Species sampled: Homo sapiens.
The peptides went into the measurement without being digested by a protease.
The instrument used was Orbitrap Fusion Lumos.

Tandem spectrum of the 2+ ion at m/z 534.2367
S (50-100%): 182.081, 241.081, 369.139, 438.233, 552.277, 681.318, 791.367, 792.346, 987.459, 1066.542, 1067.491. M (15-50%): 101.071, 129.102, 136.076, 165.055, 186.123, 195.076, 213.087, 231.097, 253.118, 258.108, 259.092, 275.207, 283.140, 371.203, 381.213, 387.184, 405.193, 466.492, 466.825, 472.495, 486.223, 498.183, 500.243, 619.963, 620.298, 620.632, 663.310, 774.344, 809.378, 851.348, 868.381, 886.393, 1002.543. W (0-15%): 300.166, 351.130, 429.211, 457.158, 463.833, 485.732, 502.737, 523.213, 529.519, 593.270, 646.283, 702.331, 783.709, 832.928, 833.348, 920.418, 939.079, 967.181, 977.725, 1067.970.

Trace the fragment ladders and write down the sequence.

Since the precursor at m/z 534.2367 has charge 2+, its neutral mass is 1066.459 Da.

y series, reading in from the C-terminus, initial value water plus a proton (19.018):
y1 182.081: +163.063 = Y
y2 253.118: +71.037 = A
y3 381.213: +128.095 = K
y4 438.233: +57.020 = G
y5 552.277: +114.044 = N
y6 681.318: +129.041 = E
y7 809.378: +128.060 = Q
Remaining mass between the last y ion and MH+: 258.09 = a mass that would fit E + E

b series, N-terminal residue first, counted from a proton (1.007):
b2 259.092: +258.085 = a mass that would fit E + E
b? 886.393: +627.301 = residues not identified by this step
What is left from the last b ion to MH+ less water: 163.06 = Y

These steps get as far as [258.085 Da]QENGKAY, leaving the gaps open.

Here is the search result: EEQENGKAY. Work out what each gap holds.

- EE: calculated 258.085, observed 258.085
Whole peptide: calculated 1066.457 Da, measured 1066.459.

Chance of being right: 0.99
Peaks accounted for: {"182.081": "y1", "253.118": "y2", "381.213": "y3", "438.233": "y4", "552.277": "y5", "681.318": "y6", "809.378": "y7", "405.193": "y7^2", "259.092": "b2", "886.393": "b8", "663.310": "y6-H2O", "791.367": "y7-H2O", "792.346": "y7-NH3", "920.418": "y8-H2O", "241.081": "b2-H2O", "369.139": "b3-H2O", "498.183": "b4-H2O", "868.381": "b8-H2O", "231.097": "a2", "186.123": "internal GK", "258.108": "internal EQ", "300.166": "internal NGK", "371.203": "internal NGKA", "429.211": "internal ENGK", "101.071": "Q immonium", "136.076": "Y immonium"}